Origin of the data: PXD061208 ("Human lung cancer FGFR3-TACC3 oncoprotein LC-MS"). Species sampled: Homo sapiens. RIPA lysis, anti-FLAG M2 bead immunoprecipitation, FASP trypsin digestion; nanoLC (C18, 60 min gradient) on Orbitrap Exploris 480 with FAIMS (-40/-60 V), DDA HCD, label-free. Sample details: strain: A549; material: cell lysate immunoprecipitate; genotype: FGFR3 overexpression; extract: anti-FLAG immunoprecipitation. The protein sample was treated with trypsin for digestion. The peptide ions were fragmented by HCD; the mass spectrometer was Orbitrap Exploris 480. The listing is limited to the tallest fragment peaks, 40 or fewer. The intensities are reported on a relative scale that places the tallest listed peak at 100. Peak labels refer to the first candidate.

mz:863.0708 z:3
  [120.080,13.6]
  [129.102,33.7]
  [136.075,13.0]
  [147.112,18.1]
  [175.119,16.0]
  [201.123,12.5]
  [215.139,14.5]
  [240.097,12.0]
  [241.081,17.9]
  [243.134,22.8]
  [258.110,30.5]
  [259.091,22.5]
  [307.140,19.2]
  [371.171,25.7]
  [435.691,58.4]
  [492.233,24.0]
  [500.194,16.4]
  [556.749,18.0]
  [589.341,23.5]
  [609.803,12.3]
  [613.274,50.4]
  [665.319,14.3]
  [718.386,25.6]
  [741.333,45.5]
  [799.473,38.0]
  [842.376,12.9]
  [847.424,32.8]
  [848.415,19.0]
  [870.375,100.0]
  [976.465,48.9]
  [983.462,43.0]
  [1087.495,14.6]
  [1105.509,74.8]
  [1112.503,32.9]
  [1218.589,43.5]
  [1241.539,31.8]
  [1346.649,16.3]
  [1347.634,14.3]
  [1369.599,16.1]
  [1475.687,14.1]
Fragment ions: none
Interpretation: no reliable match
Neutral mass: 2586.191 Da